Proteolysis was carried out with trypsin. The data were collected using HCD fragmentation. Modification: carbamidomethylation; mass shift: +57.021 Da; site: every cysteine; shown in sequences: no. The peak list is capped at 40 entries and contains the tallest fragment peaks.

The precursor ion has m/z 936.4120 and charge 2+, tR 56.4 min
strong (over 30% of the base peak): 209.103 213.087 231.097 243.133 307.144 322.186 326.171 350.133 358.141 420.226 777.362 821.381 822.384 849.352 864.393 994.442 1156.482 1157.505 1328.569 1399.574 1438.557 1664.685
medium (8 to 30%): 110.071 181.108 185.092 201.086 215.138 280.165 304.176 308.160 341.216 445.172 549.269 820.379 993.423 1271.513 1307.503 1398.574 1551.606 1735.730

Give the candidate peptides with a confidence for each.
1. ETLEAGN[Deamidated]YESPMELCK, 85%
2. ETLEAGNYESPMELCK with an M+1 precursor, 5%
The 1 Da shift has two readings: isotope or deamidation.

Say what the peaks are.
- 777.36: y6
- 213.09: b2-H2O
- 1328.57: y11
- 326.17: b3-H2O
- 307.14: y2
- 864.39: y7
- 1399.57: y12
- 231.10: b2
- 420.23: y3
- 243.13: int(LE)
- 358.14: int(PME)
- 1156.48: y9
- 1271.51: y10
- 549.27: y4
- 215.14: int(TL)
- 993.42: y8
- 185.09: int(SP)
- 445.17: int(ESPM)
- 201.09: int(EA)

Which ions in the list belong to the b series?
b2.

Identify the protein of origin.
PH-interacting protein (PHIP, Q8WWQ0), residues 1368 to 1383.